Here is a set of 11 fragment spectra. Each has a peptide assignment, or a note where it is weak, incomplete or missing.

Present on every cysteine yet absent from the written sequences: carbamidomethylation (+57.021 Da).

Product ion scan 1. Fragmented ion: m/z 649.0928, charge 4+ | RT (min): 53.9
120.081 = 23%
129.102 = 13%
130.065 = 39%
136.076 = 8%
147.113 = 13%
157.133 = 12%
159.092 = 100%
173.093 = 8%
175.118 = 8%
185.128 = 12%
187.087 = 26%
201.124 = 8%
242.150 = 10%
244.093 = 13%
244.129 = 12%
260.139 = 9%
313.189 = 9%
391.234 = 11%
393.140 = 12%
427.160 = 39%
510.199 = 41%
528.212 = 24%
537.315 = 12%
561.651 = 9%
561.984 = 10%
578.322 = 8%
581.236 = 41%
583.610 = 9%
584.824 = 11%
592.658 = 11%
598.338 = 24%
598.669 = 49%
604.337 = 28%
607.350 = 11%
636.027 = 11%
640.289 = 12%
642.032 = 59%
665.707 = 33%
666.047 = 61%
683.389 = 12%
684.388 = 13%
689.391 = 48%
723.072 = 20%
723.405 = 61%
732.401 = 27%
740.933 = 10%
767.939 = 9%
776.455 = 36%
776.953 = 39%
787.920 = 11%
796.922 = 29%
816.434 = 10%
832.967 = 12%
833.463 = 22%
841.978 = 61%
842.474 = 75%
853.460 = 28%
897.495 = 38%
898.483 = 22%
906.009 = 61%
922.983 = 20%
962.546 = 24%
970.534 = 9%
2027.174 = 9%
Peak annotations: 147.113 (y1), 970.534 (y9), 684.388 (y12²⁺), 740.933 (y13²⁺), 776.455 (y14²⁺), 841.978 (y15²⁺), 561.651 (y15³⁺), 906.009 (y16²⁺), 604.337 (y16³⁺), 962.546 (y17²⁺), 642.032 (y17³⁺), 665.707 (y18³⁺), 689.391 (y19³⁺), 723.072 (y20³⁺), 427.160 (b3), 528.212 (b4), 816.434 (b22³⁺), 129.102 (y1-H2O), 767.939 (y14-NH3²⁺), 832.967 (y15-H2O²⁺), 833.463 (y15-NH3²⁺), 897.495 (y16-NH3²⁺), 510.199 (b4-H2O), 581.236 (b5-H2O), 157.133 (internal AI-CO), 173.093 (internal TA), 185.128 (internal AI), 201.124 (internal SL), 242.150 (internal IQ), 244.129 (internal TAA), 313.189 (internal AIQ), 159.092 (W immonium), 561.984 (y15³⁺ 13C), 666.047 (y18³⁺ 13C), 776.953 (y14²⁺ 13C), 842.474 (y15²⁺ 13C)
Top candidate: [Gln->pyro-Glu]-QEWTAAIQMAIRLQAEGKTSLHK
Confidence: 0.98
From protein: Differentially expressed in FDCP 6 homolog (DEF6, Q9H4E7) | Order not shown by the fragments: Q1-W3, R12-Q14, A15-H22

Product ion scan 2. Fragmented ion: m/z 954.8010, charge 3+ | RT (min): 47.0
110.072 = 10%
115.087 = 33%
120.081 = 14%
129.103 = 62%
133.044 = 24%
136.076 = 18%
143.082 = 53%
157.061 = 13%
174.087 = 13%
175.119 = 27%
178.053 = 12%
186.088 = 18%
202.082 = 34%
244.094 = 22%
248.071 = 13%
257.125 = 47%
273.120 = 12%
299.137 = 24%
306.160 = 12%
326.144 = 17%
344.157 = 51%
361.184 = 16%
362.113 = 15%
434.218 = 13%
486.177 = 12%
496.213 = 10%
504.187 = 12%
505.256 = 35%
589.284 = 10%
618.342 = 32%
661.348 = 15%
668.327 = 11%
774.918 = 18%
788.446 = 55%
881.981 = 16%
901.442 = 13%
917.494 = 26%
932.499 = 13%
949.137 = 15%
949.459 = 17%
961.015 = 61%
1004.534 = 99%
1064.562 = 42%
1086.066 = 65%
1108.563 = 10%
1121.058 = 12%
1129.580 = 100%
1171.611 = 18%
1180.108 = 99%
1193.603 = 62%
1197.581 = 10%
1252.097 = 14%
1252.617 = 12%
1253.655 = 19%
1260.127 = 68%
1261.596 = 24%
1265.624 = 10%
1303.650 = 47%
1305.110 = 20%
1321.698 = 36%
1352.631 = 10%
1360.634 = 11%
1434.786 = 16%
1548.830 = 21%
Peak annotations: 175.119 (y1), 306.160 (y2), 434.218 (y3), 505.256 (y4), 618.342 (y5), 788.446 (y7), 917.494 (y8), 1064.562 (y9), 1193.603 (y10), 1321.698 (y11), 661.348 (y11²⁺), 1434.786 (y12), 1548.830 (y13), 774.918 (y13²⁺), 881.981 (y15²⁺), 932.499 (y16²⁺), 961.015 (y17²⁺), 1004.534 (y18²⁺), 1086.066 (y19²⁺), 1129.580 (y20²⁺), 1180.108 (y21²⁺), 1260.127 (y22²⁺), 1303.650 (y23²⁺), 143.082 (b2), 257.125 (b3), 344.157 (b4), 504.187 (b5), 1121.058 (y20-NH3²⁺), 326.144 (b4-H2O), 486.177 (b5-H2O), 115.087 (a2), 174.087 (internal NS-CO), 186.088 (internal AN), 202.082 (internal NS), 248.071 (internal SC), 273.120 (internal ANS), 362.113 (internal NSC), 120.081 (F immonium), 133.044 (C(cam) immonium), 136.076 (Y immonium)
Top candidate: AANSCTSYSGTTLNLKEFEGLLAQMR
Confidence: 0.99
From protein: LIM and calponin homology domains-containing protein 1 (LIMCH1, Q9UPQ0) | Order not shown by the fragments: T12-L13, G20-L21

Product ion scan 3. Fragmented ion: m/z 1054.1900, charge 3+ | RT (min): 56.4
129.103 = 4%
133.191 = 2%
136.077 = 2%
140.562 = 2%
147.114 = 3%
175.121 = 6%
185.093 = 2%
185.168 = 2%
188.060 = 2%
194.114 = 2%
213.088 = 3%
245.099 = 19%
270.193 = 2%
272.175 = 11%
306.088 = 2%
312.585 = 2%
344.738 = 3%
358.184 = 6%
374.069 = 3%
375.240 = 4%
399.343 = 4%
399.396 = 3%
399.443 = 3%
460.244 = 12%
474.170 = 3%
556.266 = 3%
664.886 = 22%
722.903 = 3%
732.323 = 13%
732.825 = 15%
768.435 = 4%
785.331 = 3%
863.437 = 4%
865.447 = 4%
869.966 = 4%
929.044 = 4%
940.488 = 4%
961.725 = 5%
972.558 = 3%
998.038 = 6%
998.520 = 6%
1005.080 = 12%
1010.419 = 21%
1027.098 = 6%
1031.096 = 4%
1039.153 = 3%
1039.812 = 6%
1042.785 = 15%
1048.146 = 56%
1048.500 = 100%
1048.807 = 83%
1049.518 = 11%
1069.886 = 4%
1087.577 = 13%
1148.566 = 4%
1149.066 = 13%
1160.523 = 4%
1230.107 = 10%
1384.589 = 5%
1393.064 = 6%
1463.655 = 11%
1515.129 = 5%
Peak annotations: 175.121 (y1), 375.240 (y3), 972.558 (y9), 1087.577 (y10), 664.886 (y12²⁺), 998.038 (y18²⁺), 1148.566 (y21²⁺), 1230.107 (y22²⁺), 865.447 (b7), 213.088 (b2-H2O), 556.266 (b5-H2O), 136.077 (Y immonium)
Top candidate: ETLTEKYGEDSGLMYDLKDQGGELLSLR
Confidence: 0.90
From protein: Histidine--tRNA ligase, mitochondrial (HARS2, P49590) | Order not shown by the fragments: E1-K6, G8-D10, S11-D16, L17-K18, Q20-L25, S26-L27

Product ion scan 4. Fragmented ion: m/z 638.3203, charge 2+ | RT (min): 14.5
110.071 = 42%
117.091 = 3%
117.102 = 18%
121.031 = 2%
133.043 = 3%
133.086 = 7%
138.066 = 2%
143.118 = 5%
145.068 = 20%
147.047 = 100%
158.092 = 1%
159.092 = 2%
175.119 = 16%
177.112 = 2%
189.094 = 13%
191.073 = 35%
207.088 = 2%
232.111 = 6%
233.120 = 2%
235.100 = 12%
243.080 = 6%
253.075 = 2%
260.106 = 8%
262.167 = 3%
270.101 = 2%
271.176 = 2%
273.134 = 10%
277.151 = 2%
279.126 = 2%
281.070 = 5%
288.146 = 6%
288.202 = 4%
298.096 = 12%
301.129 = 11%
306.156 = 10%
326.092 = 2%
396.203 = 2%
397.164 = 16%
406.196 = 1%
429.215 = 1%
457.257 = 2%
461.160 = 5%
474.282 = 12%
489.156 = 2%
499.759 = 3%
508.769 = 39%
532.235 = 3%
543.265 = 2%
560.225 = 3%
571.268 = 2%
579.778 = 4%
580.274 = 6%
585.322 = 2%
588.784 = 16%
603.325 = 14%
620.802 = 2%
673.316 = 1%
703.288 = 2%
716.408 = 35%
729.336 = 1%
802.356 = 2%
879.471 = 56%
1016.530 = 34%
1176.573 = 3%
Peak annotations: 175.119 (y1), 288.202 (y2), 474.282 (y3), 603.325 (y4), 716.408 (y5), 879.471 (y6), 1016.530 (y7), 508.769 (y7²⁺), 588.784 (y8²⁺), 260.106 (b2), 397.164 (b3), 560.225 (b4), 673.316 (b5), 802.356 (b6), 158.092 (y1-NH3), 271.176 (y2-NH3), 457.257 (y3-NH3), 499.759 (y7-H2O²⁺), 579.778 (y8-H2O²⁺), 580.274 (y8-NH3²⁺), 232.111 (a2), 532.235 (a4), 270.101 (internal CH-CO), 273.134 (internal HY-CO), 298.096 (internal CH), 301.129 (internal HY), 406.196 (internal YLE), 429.215 (internal LEW), 461.160 (internal CHY), 110.071 (H immonium), 133.043 (C(cam) immonium), 159.092 (W immonium)
Top candidate: VCHYLEWIR
Confidence: 0.99
From protein: Kallikrein-15 (KLK15, Q9H2R5) | Order not shown by the fragments: none

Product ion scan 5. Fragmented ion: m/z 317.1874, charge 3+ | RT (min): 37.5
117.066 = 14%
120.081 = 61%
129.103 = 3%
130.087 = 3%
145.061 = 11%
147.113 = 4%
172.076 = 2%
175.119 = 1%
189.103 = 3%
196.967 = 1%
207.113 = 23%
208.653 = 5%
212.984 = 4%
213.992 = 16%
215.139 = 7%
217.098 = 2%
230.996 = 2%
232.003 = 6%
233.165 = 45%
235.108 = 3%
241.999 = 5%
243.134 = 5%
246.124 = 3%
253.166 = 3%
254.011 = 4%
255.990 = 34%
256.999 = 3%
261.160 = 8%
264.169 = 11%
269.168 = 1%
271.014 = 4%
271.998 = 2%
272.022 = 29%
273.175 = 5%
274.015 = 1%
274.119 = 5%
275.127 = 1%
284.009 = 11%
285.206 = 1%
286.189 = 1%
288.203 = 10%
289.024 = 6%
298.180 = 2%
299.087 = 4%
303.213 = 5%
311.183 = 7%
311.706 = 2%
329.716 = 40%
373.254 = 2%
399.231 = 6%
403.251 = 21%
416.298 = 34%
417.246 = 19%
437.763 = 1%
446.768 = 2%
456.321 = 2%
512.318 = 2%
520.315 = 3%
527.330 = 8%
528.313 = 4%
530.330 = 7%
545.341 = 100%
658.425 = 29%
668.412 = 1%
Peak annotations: 147.113 (y1), 303.213 (y2), 416.298 (y3), 208.653 (y3²⁺), 545.341 (y4), 273.175 (y4²⁺), 658.425 (y5), 329.716 (y5²⁺), 403.251 (y6²⁺), 269.168 (y6³⁺), 446.768 (y7²⁺), 298.180 (y7³⁺), 145.061 (b2), 129.103 (y1-H2O), 130.087 (y1-NH3), 285.206 (y2-H2O), 286.189 (y2-NH3), 527.330 (y4-H2O), 528.313 (y4-NH3), 264.169 (y4-H2O²⁺), 437.763 (y7-H2O²⁺), 274.119 (b3-H2O), 117.066 (a2), 311.183 (precursor-H2O³⁺), 207.113 (internal SF-CO), 215.139 (internal IE-CO), 217.098 (internal SF-H2O), 233.165 (internal FI-CO), 235.108 (internal SF), 243.134 (internal IE), 261.160 (internal FI), 512.318 (internal IELR), 120.081 (F immonium)
Top candidate: GSFIELRK
Confidence: 0.99
From protein: NAD(P)H pyrophosphatase NUDT13, mitochondrial (NUDT13, Q86X67) | Order not shown by the fragments: none

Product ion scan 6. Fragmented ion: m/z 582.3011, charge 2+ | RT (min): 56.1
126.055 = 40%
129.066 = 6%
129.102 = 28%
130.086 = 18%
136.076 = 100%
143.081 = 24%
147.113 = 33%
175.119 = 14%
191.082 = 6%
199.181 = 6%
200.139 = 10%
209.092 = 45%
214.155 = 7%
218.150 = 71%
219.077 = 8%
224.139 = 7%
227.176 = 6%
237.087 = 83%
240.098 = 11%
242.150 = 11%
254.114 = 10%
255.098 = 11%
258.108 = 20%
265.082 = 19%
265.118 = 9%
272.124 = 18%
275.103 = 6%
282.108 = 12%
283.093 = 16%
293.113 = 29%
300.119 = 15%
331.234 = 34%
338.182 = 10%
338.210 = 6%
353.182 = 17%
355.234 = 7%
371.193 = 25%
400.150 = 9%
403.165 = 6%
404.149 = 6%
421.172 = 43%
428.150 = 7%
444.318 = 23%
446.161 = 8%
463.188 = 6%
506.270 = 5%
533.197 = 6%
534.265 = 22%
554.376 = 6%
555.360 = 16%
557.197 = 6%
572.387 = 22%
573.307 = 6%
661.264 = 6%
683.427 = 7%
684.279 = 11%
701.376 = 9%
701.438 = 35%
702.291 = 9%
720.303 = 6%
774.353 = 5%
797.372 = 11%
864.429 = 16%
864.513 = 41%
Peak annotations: 147.113 (y1), 218.150 (y2), 331.234 (y3), 444.318 (y4), 300.119 (b2), 129.102 (y1-H2O), 130.086 (y1-NH3), 200.139 (y2-H2O), 282.108 (b2-H2O), 283.093 (b2-NH3), 143.081 (a1), 272.124 (a2), 353.182 (internal EQL-H2O), 355.234 (internal QLI), 371.193 (internal EQL), 421.172 (internal YEQ), 136.076 (Y immonium)
Top candidate: [Acetyl]-QEYEQLIAK
Confidence: 0.99
From protein: Keratin, type I cytoskeletal 9 (KRT9, P35527) | Order not shown by the fragments: Q1-E2, Y3-Q5

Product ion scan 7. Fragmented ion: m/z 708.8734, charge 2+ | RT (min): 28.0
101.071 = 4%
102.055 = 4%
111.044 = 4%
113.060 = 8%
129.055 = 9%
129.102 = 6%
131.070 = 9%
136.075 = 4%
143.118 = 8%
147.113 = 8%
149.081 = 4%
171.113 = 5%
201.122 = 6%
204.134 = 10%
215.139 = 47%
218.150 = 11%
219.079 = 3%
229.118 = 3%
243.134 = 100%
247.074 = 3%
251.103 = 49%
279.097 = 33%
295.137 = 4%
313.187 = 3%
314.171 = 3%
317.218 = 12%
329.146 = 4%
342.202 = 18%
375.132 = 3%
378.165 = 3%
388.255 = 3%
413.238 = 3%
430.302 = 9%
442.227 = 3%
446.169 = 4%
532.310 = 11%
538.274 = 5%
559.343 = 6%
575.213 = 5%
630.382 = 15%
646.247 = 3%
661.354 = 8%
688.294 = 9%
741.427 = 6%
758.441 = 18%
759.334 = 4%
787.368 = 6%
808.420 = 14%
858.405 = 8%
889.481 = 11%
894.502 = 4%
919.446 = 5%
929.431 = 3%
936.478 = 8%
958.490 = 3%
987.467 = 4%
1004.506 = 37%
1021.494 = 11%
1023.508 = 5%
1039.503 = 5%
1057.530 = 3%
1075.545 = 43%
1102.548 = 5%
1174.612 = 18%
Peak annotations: 147.113 (y1), 218.150 (y2), 317.218 (y3), 430.302 (y4), 559.343 (y5), 630.382 (y6), 758.441 (y7), 889.481 (y8), 1004.506 (y9), 1075.545 (y10), 538.274 (y10²⁺), 1174.612 (y11), 243.134 (b2), 342.202 (b3), 413.238 (b4), 787.368 (b7), 858.405 (b8), 129.102 (y1-H2O), 201.122 (y2-NH3), 1057.530 (y10-H2O), 215.139 (a2), 143.118 (internal VA-CO), 171.113 (internal VA), 219.079 (internal N[Deamidated]M-CO), 229.118 (internal EV), 247.074 (internal N[Deamidated]M), 314.171 (internal AEL), 329.146 (internal QAE), 375.132 (internal N[Deamidated]MQ), 442.227 (internal QAEL), 446.169 (internal AN[Deamidated]MQ), 101.071 (Q immonium), 102.055 (E immonium)
Top candidate: LEVAN[Deamidated]MQAELVAK
Confidence: 0.99
From protein: Apolipoprotein B-100 (APOB, P04114) | Order not shown by the fragments: L1-E2

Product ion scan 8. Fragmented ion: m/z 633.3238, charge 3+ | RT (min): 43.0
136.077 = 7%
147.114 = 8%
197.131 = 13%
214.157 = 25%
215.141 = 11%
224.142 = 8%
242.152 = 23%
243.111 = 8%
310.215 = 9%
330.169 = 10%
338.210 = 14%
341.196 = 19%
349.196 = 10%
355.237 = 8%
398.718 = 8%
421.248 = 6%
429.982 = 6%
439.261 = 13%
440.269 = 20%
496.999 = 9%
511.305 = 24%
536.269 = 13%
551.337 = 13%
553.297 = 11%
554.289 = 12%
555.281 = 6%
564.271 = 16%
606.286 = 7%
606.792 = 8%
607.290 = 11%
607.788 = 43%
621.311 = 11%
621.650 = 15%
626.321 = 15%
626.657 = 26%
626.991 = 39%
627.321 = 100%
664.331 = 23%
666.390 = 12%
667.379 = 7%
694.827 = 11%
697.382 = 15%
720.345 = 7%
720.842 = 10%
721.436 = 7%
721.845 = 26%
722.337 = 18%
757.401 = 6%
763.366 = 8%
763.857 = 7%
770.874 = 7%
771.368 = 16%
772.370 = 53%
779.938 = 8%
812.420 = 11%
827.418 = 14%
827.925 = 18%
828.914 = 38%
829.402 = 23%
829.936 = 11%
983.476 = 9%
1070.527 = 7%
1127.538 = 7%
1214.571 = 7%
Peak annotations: 147.114 (y1), 341.196 (y3), 440.269 (y4), 511.305 (y5), 697.382 (y6), 349.196 (y6²⁺), 812.420 (y7), 983.476 (y9), 1070.527 (y10), 1127.538 (y11), 564.271 (y11²⁺), 1214.571 (y12), 607.788 (y12²⁺), 664.331 (y13²⁺), 721.845 (y14²⁺), 772.370 (y15²⁺), 828.914 (y16²⁺), 242.152 (b2), 355.237 (b3), 763.366 (y15-H2O²⁺), 763.857 (y15-NH3²⁺), 224.142 (b2-H2O), 338.210 (b3-NH3), 439.261 (b4-NH3), 553.297 (b5-H2O), 554.289 (b5-NH3), 666.390 (b6-H2O), 667.379 (b6-NH3), 214.157 (a2), 627.321 (precursor-H2O³⁺), 197.131 (internal IT-H2O), 215.141 (internal IT), 330.169 (internal ITD)
Top candidate: QLITDISGSGNN[Deamidated]WAVGHK
Confidence: 0.95
Alternatives: QLITDISGSGN[Deamidated]NWAVGHK (0.05)
Too few site-determining ions to place the modification firmly.
From protein: Tubulin epsilon chain (TUBE1, Q9UJT0) | Order not shown by the fragments: Q1-L2, G10-N11, G16-H17

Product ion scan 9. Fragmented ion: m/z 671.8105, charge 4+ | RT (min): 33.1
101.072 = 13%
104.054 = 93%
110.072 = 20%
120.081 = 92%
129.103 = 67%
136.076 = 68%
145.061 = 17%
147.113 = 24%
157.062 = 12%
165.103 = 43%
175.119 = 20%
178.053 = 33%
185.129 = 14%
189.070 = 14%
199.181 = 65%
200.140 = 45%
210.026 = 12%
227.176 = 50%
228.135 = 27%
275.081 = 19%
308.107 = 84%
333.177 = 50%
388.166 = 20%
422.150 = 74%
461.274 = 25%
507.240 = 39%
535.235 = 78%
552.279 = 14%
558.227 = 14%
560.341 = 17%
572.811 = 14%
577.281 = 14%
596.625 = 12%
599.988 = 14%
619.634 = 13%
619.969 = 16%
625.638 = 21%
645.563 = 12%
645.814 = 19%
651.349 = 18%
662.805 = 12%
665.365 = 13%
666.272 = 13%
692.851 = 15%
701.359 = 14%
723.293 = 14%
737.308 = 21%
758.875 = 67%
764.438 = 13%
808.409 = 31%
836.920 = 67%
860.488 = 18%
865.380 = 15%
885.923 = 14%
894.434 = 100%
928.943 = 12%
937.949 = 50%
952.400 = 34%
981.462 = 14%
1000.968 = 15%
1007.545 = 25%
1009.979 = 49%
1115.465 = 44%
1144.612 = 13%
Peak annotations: 147.113 (y1), 333.177 (y3), 461.274 (y4), 560.341 (y5), 860.488 (y8), 1007.545 (y9), 1144.612 (y10), 572.811 (y10²⁺), 701.359 (y12²⁺), 758.875 (y13²⁺), 808.409 (y14²⁺), 836.920 (y15²⁺), 894.434 (y16²⁺), 596.625 (y16³⁺), 937.949 (y17²⁺), 625.638 (y17³⁺), 981.462 (y18²⁺), 1009.979 (y19²⁺), 308.107 (b2), 422.150 (b3), 535.235 (b4), 666.272 (b5), 723.293 (b6), 129.103 (y1-H2O), 692.851 (y12-NH3²⁺), 885.923 (y16-NH3²⁺), 928.943 (y17-H2O²⁺), 1000.968 (y19-H2O²⁺), 507.240 (a4), 145.061 (internal GS), 189.070 (internal MG), 200.140 (internal NI-CO), 228.135 (internal NI), 275.081 (internal CN), 388.166 (internal CNI), 101.072 (Q immonium), 104.054 (M immonium), 110.072 (H immonium), 120.081 (F immonium)
Top candidate: FCNIMGSSN[Deamidated]GVDQEHFSNVVKGEK
Confidence: 0.99
From protein: Tropomodulin-3 (TMOD3, Q9NYL9) | Order not shown by the fragments: F1-C2, Q13-E14, S17-V19, G22-E23

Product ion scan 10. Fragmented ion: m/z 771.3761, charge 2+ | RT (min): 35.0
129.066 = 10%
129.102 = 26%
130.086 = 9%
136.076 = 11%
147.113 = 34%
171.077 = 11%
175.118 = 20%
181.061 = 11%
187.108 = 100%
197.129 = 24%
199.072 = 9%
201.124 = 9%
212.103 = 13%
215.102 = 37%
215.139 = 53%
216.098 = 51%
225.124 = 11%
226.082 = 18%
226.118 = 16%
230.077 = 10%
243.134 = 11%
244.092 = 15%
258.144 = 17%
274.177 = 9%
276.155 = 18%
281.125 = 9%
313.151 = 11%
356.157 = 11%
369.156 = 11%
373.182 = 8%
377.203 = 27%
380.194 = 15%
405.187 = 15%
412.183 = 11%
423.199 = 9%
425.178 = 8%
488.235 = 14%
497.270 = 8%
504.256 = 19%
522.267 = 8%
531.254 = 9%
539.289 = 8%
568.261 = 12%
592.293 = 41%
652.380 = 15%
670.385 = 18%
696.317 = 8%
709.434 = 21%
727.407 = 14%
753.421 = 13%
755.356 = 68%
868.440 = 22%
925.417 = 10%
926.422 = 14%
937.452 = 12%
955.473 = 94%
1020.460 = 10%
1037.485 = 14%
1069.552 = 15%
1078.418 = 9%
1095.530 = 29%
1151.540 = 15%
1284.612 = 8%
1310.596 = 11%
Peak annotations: 147.113 (y1), 276.155 (y2), 377.203 (y3), 592.293 (y5), 755.356 (y6), 868.440 (y7), 955.473 (y8), 215.102 (b2), 1037.485 (b9), 129.102 (y1-H2O), 130.086 (y1-NH3), 258.144 (y2-H2O), 488.235 (y4-NH3), 1095.530 (y9-NH3), 412.183 (b4-H2O), 1020.460 (b9-NH3), 187.108 (a2), 201.124 (internal SI), 216.098 (internal SQ), 373.182 (internal SQR[Deamidated]), 136.076 (Y immonium)
Top candidate: DVSQR[Deamidated]SIYSQTEK
Confidence: 0.80
Alternatives: DVSQ[Deamidated]RSIYSQTEK (0.15)
Too few site-determining ions to place the modification firmly.
From protein: Semenogelin-1 (SEMG1, P04279)

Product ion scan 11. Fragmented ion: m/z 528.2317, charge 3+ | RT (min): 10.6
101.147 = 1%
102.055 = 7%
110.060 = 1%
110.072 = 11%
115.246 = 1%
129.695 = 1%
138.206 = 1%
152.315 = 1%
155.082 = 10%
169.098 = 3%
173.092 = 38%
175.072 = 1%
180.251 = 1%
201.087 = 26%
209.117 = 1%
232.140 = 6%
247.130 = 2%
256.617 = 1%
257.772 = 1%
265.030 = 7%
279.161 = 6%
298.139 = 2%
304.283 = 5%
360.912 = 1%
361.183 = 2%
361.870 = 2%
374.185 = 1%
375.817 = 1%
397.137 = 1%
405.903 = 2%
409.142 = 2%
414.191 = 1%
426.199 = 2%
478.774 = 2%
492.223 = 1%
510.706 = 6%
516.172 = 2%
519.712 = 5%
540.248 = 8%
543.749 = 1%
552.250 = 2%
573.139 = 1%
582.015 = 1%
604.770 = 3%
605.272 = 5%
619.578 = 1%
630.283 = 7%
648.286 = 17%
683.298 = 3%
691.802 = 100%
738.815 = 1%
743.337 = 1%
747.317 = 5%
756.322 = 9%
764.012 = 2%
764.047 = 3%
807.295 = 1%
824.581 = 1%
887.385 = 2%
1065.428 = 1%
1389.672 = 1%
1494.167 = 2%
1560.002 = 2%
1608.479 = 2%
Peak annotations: 232.140 (y2), 361.183 (y3), 492.223 (y4), 540.248 (y9²⁺), 604.770 (y10²⁺), 648.286 (y11²⁺), 691.802 (y12²⁺), 756.322 (y13²⁺), 201.087 (b2), 747.317 (y13-H2O²⁺), 173.092 (a2), 175.072 (internal SS), 102.055 (E immonium)
Top candidate: AESSENSRTEMEGR
Confidence: 0.99
From protein: Sal-like protein 4 (SALL4, Q9UJQ4) | Order not shown by the fragments: N6-E10, G13-R14

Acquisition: Species sampled: Homo sapiens. Protein digestion was performed with trypsin. The method of fragmentation was HCD.